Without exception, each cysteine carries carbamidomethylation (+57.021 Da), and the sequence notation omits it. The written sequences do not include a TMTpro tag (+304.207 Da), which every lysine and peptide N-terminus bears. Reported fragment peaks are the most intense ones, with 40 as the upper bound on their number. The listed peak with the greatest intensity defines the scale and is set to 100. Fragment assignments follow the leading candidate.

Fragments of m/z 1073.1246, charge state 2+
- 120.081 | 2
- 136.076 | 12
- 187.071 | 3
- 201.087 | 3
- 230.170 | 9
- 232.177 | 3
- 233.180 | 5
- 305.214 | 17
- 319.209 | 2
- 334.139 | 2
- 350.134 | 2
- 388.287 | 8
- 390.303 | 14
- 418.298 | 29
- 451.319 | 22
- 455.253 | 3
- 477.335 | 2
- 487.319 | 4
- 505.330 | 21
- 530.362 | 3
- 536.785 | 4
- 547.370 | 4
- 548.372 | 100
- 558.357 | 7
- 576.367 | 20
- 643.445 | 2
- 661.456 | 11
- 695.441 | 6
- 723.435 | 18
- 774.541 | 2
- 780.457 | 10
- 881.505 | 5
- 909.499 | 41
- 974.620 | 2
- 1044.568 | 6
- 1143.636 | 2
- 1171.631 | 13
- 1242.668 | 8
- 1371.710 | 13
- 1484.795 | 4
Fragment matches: 451.319 is y1, 548.372 is y2, 661.456 is y3, 774.541 is y4, 974.620 is y6, 418.298 is b1, 505.330 is b2, 576.367 is b3, 723.435 is b4, 780.457 is b5, 909.499 is b6, 1171.631 is b8, 1242.668 is b9, 1371.710 is b10, 1484.795 is b11, 530.362 is y2-H2O, 643.445 is y3-H2O, 487.319 is b2-H2O, 558.357 is b3-H2O, 390.303 is a1, 477.335 is a2, 695.441 is a4, 881.505 is a6, 1143.636 is a8, 187.071 is internal GE, 201.087 is internal AE, 334.139 is internal FGE, 350.134 is internal GEY, 120.081 is F immonium, 136.076 is Y immonium, 305.214 is intact tag
Peptide candidates:
- LSAFGEYVAEILPK - secure, 99%
Molecular formula: C89[13C]14H163N17[15N]4O27; Calculated monoisotopic mass: 2144.2378 Da; Backbone bonds with an ion: 12 of 13; Neutral mass: 2144.235 Da; Stretches of unproven order: Y7-V8

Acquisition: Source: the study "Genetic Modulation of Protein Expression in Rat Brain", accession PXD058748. The sample originates from Rattus norvegicus. Sample details: material: whole brain. Digestion protease: trypsin. Instrument: Orbitrap Fusion; fragmentation: HCD.